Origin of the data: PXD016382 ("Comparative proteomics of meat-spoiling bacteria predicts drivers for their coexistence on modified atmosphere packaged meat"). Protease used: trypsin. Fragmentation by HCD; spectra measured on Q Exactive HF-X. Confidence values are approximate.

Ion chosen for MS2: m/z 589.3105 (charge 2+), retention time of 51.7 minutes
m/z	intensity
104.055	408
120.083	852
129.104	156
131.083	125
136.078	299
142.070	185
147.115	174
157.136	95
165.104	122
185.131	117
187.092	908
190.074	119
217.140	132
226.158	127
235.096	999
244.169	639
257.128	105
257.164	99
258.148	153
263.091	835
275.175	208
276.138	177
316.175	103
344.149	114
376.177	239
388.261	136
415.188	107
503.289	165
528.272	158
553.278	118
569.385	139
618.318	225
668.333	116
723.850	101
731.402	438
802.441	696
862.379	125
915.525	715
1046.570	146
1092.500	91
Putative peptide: MMLALDDIQK
Confidence in the match: almost certain, 99%
PTMs: none | Precursor error: +15.4 ppm | Intensity explained: 58% | Bond coverage: 9 of 9 | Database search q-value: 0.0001 | Measured neutral mass: 1176.606 Da | Order not fixed by the main ion series: none
Explained peaks:
104.055	408	M immonium
120.083	852	?
129.104	156	y1-H2O
131.083	125	?
136.078	299	?
142.070	185	?
147.115	174	y1
157.136	95	internal LA-CO
165.104	122	?
185.131	117	internal LA
187.092	908	?
190.074	119	?
217.140	132	?
226.158	127	?
235.096	999	a2
244.169	639	?
257.128	105	?
257.164	99	y2-H2O
258.148	153	y2-NH3
263.091	835	b2
275.175	208	y2
276.138	177	?
316.175	103	internal MLA
344.149	114	internal LDD
376.177	239	b3
388.261	136	y3
415.188	107	internal ALDD
503.289	165	y4
528.272	158	?
553.278	118	?
569.385	139	?
618.318	225	y5
668.333	116	?
723.850	101	?
731.402	438	y6
802.441	696	y7
862.379	125	?
915.525	715	y8
1046.570	146	y9
1092.500	91	?